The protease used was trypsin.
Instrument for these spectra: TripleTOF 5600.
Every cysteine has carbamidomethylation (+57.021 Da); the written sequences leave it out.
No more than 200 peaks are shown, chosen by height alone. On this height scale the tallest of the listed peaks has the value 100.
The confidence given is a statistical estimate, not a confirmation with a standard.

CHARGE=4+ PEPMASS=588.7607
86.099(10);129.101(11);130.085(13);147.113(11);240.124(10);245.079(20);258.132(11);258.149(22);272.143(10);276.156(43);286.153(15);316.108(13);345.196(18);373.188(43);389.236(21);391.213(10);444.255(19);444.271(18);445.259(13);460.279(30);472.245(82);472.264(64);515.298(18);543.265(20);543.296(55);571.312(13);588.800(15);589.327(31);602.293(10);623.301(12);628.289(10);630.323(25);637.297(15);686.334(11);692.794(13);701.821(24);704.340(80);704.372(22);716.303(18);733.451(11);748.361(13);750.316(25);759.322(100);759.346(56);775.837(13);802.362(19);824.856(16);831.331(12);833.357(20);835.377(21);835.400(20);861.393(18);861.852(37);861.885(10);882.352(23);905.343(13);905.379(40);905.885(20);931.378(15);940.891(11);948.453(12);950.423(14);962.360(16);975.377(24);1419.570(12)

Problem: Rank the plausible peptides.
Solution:
1. RESVASGDDRAEEDMDEAIEK (99%)

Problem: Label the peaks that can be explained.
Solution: imm L/I = 86.10; y1-H2O = 129.10; y1-NH3 = 130.09; y1 = 147.11; internal-ED = 245.08; y2-H2O = 258.15; b5^2 = 272.14; y2 = 276.16; b2 = 286.15; b3 = 373.19; y3 = 389.24; a4 = 444.26; y4 = 460.28; b4 = 472.25; a5 = 515.30; b5 = 543.30; y5-H2O = 571.31; b12-H2O^2 = 628.29; b6 = 630.32; b12^2 = 637.30; y6-H2O = 686.33; b13-H2O^2 = 692.79; b13^2 = 701.82; y6 = 704.34; b14-H2O^2 = 750.32; b14^2 = 759.32; y13^2 = 775.84; b8 = 802.36; b15^2 = 824.86; y14^2 = 833.36; y7 = 835.38; y15^2 = 861.85; b16^2 = 882.35; y16^2 = 905.38; y16^2 isotope = 905.89; y17^2 = 940.89; y8 = 950.42

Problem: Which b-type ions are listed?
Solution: b2, b3, b4, b5, b6, b8, b12, b13, b14, b15 and b16.

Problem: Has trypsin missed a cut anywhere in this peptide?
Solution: Yes, 2; the enzyme did not cut after R1 and R10.

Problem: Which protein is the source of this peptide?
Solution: Microtubule-associated protein 1B (MAP1B, P46821), residues 990 to 1010.